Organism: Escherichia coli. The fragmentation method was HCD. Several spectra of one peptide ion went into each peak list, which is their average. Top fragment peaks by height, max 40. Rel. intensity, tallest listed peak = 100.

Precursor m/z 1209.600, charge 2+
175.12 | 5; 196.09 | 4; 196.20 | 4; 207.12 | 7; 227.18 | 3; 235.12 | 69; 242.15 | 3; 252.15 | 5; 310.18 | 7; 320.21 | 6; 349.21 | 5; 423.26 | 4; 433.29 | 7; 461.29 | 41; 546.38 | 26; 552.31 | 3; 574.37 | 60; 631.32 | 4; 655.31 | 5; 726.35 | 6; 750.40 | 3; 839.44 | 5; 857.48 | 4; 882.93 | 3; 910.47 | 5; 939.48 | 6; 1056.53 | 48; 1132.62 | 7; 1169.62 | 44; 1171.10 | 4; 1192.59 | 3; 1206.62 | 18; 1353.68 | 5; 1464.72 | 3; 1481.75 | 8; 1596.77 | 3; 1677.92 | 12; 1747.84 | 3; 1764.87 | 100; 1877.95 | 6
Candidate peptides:
- LLPHIPADQFPAQALAC[+79.9663]ELYK (very high, 99%)
Formula: C109H169N26O32PS; Intensity explained: 30%; Backbone bonds with an ion: 9 of 20; Order not shown by the fragments: P3-H4, P6-D8, Q9-F10, P11-A14, L15-C17, Y20-K21
Peak assignments:
175.12 | 5 ?; 196.09 | 4 ?; 196.20 | 4 ?; 207.12 | 7 ?; 227.18 | 3 b2; 235.12 | 69 ?; 242.15 | 3 ?; 252.15 | 5 ?; 310.18 | 7 y2; 320.21 | 6 ?; 349.21 | 5 ?; 423.26 | 4 y3; 433.29 | 7 a4; 461.29 | 41 b4; 546.38 | 26 a5; 552.31 | 3 y4; 574.37 | 60 b5; 631.32 | 4 internal-PHIPAD; 655.31 | 5 ?; 726.35 | 6 ?; 750.40 | 3 b14++; 839.44 | 5 ?; 857.48 | 4 b8; 882.93 | 3 ?; 910.47 | 5 ?; 939.48 | 6 ?; 1056.53 | 48 ?; 1132.62 | 7 b10; 1169.62 | 44 ?; 1171.10 | 4 ?; 1192.59 | 3 ?; 1206.62 | 18 ?; 1353.68 | 5 ?; 1464.72 | 3 ?; 1481.75 | 8 ?; 1596.77 | 3 ?; 1677.92 | 12 ?; 1747.84 | 3 ?; 1764.87 | 100 ?; 1877.95 | 6 ?